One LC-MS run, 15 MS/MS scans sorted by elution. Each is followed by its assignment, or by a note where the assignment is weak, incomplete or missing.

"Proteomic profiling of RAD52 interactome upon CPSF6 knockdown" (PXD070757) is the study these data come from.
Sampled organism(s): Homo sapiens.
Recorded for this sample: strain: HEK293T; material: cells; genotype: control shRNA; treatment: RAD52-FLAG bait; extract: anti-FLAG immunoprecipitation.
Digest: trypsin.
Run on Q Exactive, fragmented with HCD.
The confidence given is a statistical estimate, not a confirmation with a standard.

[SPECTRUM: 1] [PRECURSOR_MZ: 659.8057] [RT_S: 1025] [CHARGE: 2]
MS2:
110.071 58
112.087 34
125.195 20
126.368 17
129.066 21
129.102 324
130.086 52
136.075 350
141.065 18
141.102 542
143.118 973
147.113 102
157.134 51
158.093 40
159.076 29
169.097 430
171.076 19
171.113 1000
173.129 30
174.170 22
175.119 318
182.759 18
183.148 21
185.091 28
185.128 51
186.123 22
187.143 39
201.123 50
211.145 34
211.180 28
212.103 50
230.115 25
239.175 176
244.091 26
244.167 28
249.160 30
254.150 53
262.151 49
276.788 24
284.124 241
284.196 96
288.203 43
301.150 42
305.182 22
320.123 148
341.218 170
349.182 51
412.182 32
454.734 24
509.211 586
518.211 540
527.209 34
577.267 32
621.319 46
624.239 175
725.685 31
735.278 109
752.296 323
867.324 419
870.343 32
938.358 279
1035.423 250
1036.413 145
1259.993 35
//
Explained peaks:
y1 +R 175.119
y2 +S 262.151
y3 +S 349.182
y4 +C[+57.0215] 509.211
y5 +D 624.239
y6 +Q 752.296
y7 +D 867.324
y8 +A 938.358
y9 +P 1035.423
y9^2 518.211
b2 +AV 171.113
b3 +I 284.196
y1-NH3 158.093
y6-NH3 735.278
a2 143.118
internal PA-CO 141.102
internal PA 169.097
internal IP-CO 183.148
internal IP 211.145
internal DQ 244.091
internal PAD 284.124
internal PADQ 412.182
internal PADQD 527.209
imm. R-NH3 112.087
Rank 1: AVIPADQDC[+57.0215]SSR (confidence 99%)
Modified residues: carbamidomethylation on C9
Elemental formula: C52H87N17O21S
Order taken from the database: A1-V2

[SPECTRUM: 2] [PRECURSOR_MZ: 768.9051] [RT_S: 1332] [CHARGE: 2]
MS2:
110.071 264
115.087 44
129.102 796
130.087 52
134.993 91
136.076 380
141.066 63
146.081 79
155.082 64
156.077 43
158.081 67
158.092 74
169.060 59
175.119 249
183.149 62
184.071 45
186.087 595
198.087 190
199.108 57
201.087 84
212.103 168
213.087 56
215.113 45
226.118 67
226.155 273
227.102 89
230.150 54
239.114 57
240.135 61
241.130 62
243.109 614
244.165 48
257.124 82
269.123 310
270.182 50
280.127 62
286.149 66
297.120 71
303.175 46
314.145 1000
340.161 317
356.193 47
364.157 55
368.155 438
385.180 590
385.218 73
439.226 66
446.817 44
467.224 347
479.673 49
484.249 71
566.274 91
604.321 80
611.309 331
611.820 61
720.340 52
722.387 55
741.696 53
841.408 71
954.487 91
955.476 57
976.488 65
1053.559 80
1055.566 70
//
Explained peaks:
y3 +HTK 385.218
y5 +PE 611.309
y7 +TE 841.408
y8 +I 954.487
y9 +V 1053.559
b2 +[+57.0215]-AG 186.087
b3 +G 243.109
b4 +A 314.145
b5 +A 385.180
b6 +V 484.249
y1-H2O 129.102
y1-NH3 130.087
y2-H2O 230.150
a2 158.092
a3 215.113
a4 286.149
internal EP-CO 199.108
internal EP 227.102
internal HT 239.114
internal GGAA 257.124
internal AVV 270.182
internal EHT 368.155
imm. H 110.071
Rank 1: [+57.0215]-AGGAAVVITEPEHTK (confidence 70%); alternatively another sequence or form (confidence 30%)

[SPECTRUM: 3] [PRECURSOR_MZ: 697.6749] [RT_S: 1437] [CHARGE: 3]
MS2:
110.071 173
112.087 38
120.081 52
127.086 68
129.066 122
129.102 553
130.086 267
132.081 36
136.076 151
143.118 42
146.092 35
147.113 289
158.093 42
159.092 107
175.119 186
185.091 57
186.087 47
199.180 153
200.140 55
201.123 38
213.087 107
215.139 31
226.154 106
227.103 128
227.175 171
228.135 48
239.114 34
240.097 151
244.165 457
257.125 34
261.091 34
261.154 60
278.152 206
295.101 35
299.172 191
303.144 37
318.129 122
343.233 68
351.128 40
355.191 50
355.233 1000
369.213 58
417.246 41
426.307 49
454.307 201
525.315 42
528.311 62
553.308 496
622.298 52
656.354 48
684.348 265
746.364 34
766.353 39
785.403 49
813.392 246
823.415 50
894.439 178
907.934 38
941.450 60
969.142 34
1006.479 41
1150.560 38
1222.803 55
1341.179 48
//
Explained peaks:
y1 +K 147.113
y2 +M 278.152
y6 823.415
y9 +QQA 1150.560
b4 553.308
b5 +M 684.348
b6 +E 813.392
b7 +Q 941.450
y1-H2O 129.102
y1-NH3 130.086
a4 525.315
a5 656.354
imm. R-NH3 112.087
imm. Y 136.076
Rank 1: [+57.0215]-RPLEMEQQQAYRPEMK (confidence 70%); alternatively another sequence or form (confidence 30%)

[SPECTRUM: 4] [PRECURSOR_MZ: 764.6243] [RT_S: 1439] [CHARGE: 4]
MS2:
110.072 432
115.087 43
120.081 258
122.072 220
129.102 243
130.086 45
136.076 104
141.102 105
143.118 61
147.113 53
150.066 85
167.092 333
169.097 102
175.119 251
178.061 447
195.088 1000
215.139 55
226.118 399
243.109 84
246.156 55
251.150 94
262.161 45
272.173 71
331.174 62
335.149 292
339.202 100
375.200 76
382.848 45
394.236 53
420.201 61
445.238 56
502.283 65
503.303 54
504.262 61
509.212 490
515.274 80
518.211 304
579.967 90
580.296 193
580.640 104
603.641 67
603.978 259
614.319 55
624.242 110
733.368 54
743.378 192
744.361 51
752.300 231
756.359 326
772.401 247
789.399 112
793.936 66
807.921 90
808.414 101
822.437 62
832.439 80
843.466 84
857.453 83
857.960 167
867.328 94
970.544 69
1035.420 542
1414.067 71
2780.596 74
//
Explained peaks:
y1 +R 175.119
y4 +C[+57.0215]SS 509.212
y5 +D 624.242
y6 +Q 752.300
y7 +D 867.328
y9 +PA 1035.420
y9^2 518.211
y21^3 756.359
b2 +GH 195.088
b4 +PQ 420.201
b6^2 +LQ 331.174
b7 +Q 789.399
b16^3 579.967
b17^3 +A 603.641
b5-H2O 515.274
a2 167.092
internal PA-CO 141.102
internal PA 169.097
internal PQ 226.118
internal PQL 339.202
imm. H 110.072
Rank 1: GHPQLQQVTSPSRPSHAVIPADQDC[+57.0215]SSR (confidence 90%)
Modified residues: carbamidomethylation on C25
Elemental formula: C126H203N43O44S
Order taken from the database: G1-H2, P3-Q4, L5-Q6, V8-H16, V18-I19, P20-A21, C25-S27

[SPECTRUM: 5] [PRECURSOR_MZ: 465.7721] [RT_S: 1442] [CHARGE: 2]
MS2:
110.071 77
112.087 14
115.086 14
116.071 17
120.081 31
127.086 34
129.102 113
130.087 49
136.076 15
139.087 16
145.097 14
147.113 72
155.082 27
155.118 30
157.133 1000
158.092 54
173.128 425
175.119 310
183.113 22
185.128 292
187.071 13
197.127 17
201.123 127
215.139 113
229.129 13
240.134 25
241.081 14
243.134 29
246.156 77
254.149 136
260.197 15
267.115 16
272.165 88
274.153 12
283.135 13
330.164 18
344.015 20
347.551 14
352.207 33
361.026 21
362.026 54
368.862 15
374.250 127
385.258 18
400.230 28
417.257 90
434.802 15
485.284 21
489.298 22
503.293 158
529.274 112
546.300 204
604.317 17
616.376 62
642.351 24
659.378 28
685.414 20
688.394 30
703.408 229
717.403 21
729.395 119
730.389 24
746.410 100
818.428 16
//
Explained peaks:
y1 +R 175.119
y2 +A 246.156
y3 +K[+43.0058] 417.257
y4 +E 546.300
y5 +L 659.378
y6 +S 746.410
b2 +AL 185.128
y1-NH3 158.092
y2-NH3 229.129
y3-NH3 400.230
y4-NH3 529.274
y5-NH3 642.351
y6-NH3 729.395
b3-H2O 254.149
a2 157.133
internal LS-CO 173.128
internal LS-H2O 183.113
internal LS 201.123
internal LE-CO 215.139
internal LE 243.134
internal SLE 330.164
imm. R-NH3 112.087
Rank 1: ALSLEK[+43.0058]AR (confidence 75%); alternatively [+43.0058]-ALSLEKAR (confidence 10%)

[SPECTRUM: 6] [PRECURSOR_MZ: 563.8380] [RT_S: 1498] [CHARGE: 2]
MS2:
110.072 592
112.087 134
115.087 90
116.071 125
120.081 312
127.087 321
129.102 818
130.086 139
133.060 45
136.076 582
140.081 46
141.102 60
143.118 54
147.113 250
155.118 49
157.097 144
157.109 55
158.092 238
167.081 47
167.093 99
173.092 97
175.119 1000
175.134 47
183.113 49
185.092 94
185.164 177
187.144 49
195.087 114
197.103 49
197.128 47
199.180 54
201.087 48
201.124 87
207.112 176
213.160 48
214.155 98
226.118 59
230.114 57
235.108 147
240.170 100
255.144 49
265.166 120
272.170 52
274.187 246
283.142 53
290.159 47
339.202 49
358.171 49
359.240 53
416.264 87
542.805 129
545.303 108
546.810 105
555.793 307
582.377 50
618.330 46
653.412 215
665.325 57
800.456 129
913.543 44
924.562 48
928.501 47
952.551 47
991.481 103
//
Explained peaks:
y1 +R 175.119
y5 545.303
y8 +AAI 800.456
y9 +L 913.543
b5 582.377
b6 +A 653.412
b9 +VAE 952.551
y1-H2O 157.109
y1-NH3 158.092
y3-NH3 358.171
a9 924.562
imm. R-NH3 112.087
Rank 1: [+57.0215]-RLAAIAVAER (confidence 80%); alternatively another sequence or form (confidence 20%)

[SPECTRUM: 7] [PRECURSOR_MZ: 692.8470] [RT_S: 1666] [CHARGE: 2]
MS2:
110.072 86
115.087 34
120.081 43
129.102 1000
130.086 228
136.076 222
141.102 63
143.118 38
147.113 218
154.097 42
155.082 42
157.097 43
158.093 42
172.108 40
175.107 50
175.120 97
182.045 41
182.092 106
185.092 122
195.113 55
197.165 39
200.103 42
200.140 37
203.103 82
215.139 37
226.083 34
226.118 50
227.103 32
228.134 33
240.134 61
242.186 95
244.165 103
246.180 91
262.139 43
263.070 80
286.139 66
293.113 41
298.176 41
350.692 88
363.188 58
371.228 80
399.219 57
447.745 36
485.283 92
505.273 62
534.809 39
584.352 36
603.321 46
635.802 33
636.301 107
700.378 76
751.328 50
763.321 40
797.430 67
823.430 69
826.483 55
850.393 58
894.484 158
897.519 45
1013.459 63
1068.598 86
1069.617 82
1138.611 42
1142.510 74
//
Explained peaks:
y1 +K 147.113
y2 +D 262.139
y3 +T 363.188
y5 +C[+57.0215]L 636.301
y6 +D 751.328
y7 +V 850.393
y8 +Y 1013.459
y9 +E 1142.510
y10^2 +K 635.802
b2 +LK 242.186
b3 +E 371.228
y1-H2O 129.102
y1-NH3 130.086
imm. Y 136.076
Rank 1: LKEYVDC[+57.0215]LTDK as its M+1 isotope (confidence 99%)
Modified residues: carbamidomethylation on C7
Elemental formula: C60H98N14O21S
Order taken from the database: C7-L8

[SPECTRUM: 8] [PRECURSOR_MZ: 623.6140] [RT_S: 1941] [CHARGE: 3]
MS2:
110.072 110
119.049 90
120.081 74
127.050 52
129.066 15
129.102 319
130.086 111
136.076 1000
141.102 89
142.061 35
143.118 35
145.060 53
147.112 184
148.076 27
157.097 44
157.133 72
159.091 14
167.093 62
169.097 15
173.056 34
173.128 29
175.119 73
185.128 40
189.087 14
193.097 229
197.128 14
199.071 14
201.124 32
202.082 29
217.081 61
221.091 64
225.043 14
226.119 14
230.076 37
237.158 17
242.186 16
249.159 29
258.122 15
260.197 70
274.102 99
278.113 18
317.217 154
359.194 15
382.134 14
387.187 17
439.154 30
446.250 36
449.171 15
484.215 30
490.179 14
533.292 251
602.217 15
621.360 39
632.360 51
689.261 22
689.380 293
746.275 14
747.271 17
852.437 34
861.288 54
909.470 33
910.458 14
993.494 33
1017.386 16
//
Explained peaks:
y1 +K 147.112
y2 +L 260.197
y3 +G 317.217
y5 +SE 533.292
y6 +V 632.360
y7 +G 689.380
y8 +Y 852.437
y9 +G 909.470
b1 +[+57.0215]-D 173.056
b2 +G 230.076
b6 746.275
b7 +D 861.288
b9 +VG 1017.386
y1-H2O 129.102
y1-NH3 130.086
y2-H2O 242.186
a1 145.060
a2 202.082
internal VG 157.097
internal SE-CO 189.087
internal GY-CO 193.097
internal SE-H2O 199.071
internal SE 217.081
internal GY 221.091
internal SEG 274.102
internal GYG 278.113
internal HED 382.134
internal SEGL 387.187
imm. H 110.072
imm. Y 136.076
Rank 1: [+57.0215]-DGSYHEDVGYGVSEGLK (confidence 85%); alternatively another sequence or form (confidence 15%)
Modified residues: carbamidomethylation on the N-terminus
Elemental formula: C80H117N21O31
Order taken from the database: S3-E6, S13-E14

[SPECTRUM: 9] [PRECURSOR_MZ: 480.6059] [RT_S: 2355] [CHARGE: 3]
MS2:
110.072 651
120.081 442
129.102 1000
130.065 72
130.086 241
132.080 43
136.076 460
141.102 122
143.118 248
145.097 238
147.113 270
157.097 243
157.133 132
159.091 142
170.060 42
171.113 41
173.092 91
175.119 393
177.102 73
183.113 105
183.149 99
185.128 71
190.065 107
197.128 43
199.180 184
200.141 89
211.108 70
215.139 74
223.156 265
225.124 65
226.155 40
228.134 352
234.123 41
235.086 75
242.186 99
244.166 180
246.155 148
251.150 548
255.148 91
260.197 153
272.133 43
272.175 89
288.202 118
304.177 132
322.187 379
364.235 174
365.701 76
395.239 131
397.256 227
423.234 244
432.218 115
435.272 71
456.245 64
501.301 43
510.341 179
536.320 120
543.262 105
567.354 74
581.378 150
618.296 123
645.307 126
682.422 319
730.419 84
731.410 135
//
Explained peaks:
y1 +K 147.113
y2 +I 260.197
y3 +H 397.256
y4 +L 510.341
y5 +A 581.378
y6 +T 682.422
b5 645.307
y1-H2O 129.102
y1-NH3 130.086
y2-H2O 242.186
a1 190.065
internal ALH 322.187
internal LHI 364.235
internal TALH 423.234
internal ALHI 435.272
imm. H 110.072
Rank 1: [+57.0215]-C[+57.0215]KELGITALHIK (confidence 45%); alternatively C[+57.0215]K[+57.0215]ELGITALHIK (confidence 15%); alternatively C[+57.0215]KE[+57.0215]LGITALHIK (confidence 5%); alternatively another sequence or form (confidence 35%)

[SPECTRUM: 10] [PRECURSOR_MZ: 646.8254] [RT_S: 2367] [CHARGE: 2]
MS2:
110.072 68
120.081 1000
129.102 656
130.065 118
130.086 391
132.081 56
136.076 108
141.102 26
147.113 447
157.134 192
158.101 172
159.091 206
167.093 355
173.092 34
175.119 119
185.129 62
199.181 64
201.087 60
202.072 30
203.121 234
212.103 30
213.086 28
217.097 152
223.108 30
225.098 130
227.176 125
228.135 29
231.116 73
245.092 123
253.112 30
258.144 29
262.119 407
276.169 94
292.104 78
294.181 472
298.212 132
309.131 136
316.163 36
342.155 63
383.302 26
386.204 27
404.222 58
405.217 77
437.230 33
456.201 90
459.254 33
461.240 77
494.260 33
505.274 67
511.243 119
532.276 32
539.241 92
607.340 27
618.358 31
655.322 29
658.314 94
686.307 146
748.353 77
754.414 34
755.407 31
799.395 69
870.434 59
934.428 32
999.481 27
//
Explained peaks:
y1 +K 147.113
y2 +F 294.181
y4 +AE 494.260
y5 +I 607.340
y6 +F 754.414
b2 +MV 231.116
b4 +NH[+57.0215] 539.241
b5 +F 686.307
b6 +I 799.395
b7 +A 870.434
b8 +E 999.481
y1-H2O 129.102
y1-NH3 130.086
y2-H2O 276.169
y3-H2O 405.217
a2 203.121
a4 511.243
a5 658.314
internal IA-CO 157.134
internal AE-CO 173.092
internal IA 185.129
internal AE 201.087
internal NH[+57.0215] 309.131
internal H[+57.0215]F 342.155
internal NH[+57.0215]F 456.201
internal FIAE 461.240
imm. H 110.072
imm. F 120.081
Rank 1: MVNH[+57.0215]FIAEFK (confidence 60%); alternatively [+57.0215]-MVNHFIAEFK (confidence 10%); alternatively another sequence or form (confidence 30%)

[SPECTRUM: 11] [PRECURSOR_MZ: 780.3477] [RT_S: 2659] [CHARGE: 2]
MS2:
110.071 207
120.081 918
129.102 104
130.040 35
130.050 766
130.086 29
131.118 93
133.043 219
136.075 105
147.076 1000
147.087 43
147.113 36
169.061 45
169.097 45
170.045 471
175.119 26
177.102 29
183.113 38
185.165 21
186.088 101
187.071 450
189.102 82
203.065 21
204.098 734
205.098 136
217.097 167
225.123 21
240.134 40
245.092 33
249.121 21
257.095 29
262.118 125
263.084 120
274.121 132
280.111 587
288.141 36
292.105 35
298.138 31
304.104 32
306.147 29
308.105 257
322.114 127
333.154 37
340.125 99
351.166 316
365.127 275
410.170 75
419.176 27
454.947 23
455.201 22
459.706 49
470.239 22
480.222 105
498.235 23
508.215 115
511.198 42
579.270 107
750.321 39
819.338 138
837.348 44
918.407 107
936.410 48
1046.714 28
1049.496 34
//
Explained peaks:
y1 +Q 147.076
y2 +G 204.098
y3 +F 351.166
y4 +C[+57.0215] 511.198
b2 +DS 203.065
b3 +H 340.125
b5 +PA 508.215
b9 750.321
b10 +S 837.348
b10^2 419.176
b11 +V 936.410
b12 +L 1049.496
y1-NH3 130.050
y2-H2O 186.088
y2-NH3 187.071
y3-H2O 333.154
b3-H2O 322.114
b10-H2O 819.338
b10-H2O^2 410.170
b11-H2O 918.407
b11-H2O^2 459.706
a5 480.222
internal PA 169.097
internal FG-CO 177.102
internal FG 205.098
internal PAA 240.134
internal LC[+57.0215] 274.121
internal C[+57.0215]F-CO 280.111
internal C[+57.0215]F 308.105
internal C[+57.0215]FG 365.127
imm. H 110.071
imm. F 120.081
imm. C(cam) 133.043
Rank 1: DSHPAAGGGSVLC[+57.0215]FGQ (confidence 99%)
Modified residues: carbamidomethylation on C13
Elemental formula: C65H98N20O23S
Order taken from the database: D1-S2, P4-A5, A6-G9

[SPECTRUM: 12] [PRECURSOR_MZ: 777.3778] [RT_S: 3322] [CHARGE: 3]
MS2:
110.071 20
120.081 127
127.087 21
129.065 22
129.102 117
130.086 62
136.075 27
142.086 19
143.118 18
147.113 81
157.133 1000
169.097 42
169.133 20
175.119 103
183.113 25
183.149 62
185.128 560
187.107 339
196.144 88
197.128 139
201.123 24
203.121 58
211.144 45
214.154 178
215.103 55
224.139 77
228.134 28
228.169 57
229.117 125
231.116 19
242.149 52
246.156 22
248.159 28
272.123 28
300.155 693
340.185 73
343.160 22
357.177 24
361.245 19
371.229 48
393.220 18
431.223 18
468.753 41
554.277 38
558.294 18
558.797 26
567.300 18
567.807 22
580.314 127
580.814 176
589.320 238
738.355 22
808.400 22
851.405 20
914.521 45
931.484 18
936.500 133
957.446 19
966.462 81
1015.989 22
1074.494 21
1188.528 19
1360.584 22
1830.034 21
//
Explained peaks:
y1 +K 147.113
y11 1188.528
y20^2 966.462
y21^2 +V 1015.989
b2 +AL 185.128
b3 +D 300.155
y1-H2O 129.102
y1-NH3 130.086
y2-NH3 187.107
y20-H2O^2 957.446
a2 157.133
internal LD-CO 201.123
internal DV 215.103
internal LD 229.117
internal DVG 272.123
internal SGIL 371.229
imm. F 120.081
Rank 1: ALDVGSGSGILTACFARM[+15.9949]VGCTGK (confidence 55%); alternatively another sequence or form (confidence 45%)

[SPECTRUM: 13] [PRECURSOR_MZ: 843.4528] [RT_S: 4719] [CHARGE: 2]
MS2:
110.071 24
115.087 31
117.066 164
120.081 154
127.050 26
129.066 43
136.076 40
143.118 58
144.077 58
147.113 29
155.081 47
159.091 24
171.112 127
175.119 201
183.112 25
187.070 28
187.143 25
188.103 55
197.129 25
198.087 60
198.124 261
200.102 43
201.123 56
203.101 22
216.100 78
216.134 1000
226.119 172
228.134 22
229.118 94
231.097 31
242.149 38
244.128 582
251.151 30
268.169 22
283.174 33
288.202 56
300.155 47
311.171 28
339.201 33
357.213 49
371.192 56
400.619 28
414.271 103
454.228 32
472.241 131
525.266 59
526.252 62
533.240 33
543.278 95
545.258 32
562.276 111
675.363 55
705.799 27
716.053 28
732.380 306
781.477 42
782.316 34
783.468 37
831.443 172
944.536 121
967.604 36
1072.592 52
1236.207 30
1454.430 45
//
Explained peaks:
y1 +R 175.119
y2 +L 288.202
y4 +NC[+57.0215] 562.276
y5 +L 675.363
y6 +G 732.380
y7 +V 831.443
y8 +I 944.536
y9 +Q 1072.592
b2 +[+57.0215]-SV 244.128
b3 +L 357.213
b4 +D 472.241
b5 +A 543.278
b2-H2O 226.119
b3-H2O 339.201
b4-H2O 454.228
b5-H2O 525.266
a1 117.066
a2 216.134
internal GL-CO 143.118
internal GL 171.112
internal DA 187.070
internal AQ 200.102
internal LD-CO 201.123
internal LN 228.134
internal LD 229.118
internal QI 242.149
internal LDA 300.155
internal LDAA 371.192
Rank 1: [+57.0215]-SVLDAAQIVGLNC[+57.0215]LR (confidence 70%); alternatively another sequence or form (confidence 30%)

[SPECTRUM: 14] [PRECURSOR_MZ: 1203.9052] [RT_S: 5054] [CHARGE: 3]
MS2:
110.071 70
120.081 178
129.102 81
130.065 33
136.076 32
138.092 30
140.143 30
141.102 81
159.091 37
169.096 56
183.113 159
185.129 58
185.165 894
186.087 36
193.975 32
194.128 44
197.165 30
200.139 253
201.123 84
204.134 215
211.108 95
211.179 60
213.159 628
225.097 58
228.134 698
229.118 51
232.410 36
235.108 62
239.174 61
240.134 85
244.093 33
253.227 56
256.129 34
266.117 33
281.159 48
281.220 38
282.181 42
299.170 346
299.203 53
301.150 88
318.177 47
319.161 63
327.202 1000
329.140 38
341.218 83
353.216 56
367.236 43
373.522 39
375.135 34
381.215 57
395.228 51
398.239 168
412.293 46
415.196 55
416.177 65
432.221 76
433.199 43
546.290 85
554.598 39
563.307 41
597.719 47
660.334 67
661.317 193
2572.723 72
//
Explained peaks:
y2 +GK 204.134
y3 +N[+0.9840] 319.161
y4 +N 433.199
y5 +L 546.290
y6 +D 661.317
b2 +VI 213.159
b3 +N 327.202
y1-H2O 129.102
y3-H2O 301.150
y4-H2O 415.196
y4-NH3 416.177
a2 185.165
a3 299.203
internal SI-H2O 183.113
internal LA 185.129
internal AN 186.087
internal IN-CO 200.139
internal SI 201.123
internal HS 225.097
internal IN 228.134
internal DL 229.118
internal NE 244.093
internal NLA 299.170
internal INL 341.218
internal NEM 375.135
imm. H 110.071
imm. F 120.081
imm. Y 136.076
imm. W 159.091
Rank 1: VINLANEMFGYNGWAHSITQQNVDFVDLNN[+0.9840]GK (confidence 45%); alternatively VINLANEMFGYNGWAHSITQQNVDFVDLN[+0.9840]NGK (confidence 5%); alternatively another sequence or form (confidence 50%)

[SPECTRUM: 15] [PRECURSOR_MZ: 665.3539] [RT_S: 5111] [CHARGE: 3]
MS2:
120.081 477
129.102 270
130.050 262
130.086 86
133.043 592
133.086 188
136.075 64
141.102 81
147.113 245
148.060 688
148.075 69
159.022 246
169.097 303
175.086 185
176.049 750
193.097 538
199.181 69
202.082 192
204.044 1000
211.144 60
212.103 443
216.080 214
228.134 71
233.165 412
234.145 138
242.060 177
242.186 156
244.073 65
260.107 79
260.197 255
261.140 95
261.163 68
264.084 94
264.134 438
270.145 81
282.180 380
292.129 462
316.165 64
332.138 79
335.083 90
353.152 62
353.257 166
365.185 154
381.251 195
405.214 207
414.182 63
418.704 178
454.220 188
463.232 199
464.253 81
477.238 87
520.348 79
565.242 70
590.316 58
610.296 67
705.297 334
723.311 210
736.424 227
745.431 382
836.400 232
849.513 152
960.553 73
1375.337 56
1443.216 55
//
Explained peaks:
y1 +K 147.113
y2 +S 234.145
y3 +M 365.185
y4 +V 464.253
y7 +PAL 745.431
b2 +[+57.0215]-YA 292.129
b3 +I 405.214
b4 +C[+57.0215] 565.242
b6 +SA 723.311
b7 +L 836.400
y1-H2O 129.102
y1-NH3 130.086
b6-H2O 705.297
a1 193.097
a2 264.134
internal ALP 282.180
internal PALV 381.251
imm. C(cam) 133.043
imm. Y 136.075
Rank 1: [+57.0215]-YAIC[+57.0215]SALAASALPALVMSK (confidence 70%); alternatively another sequence or form (confidence 30%)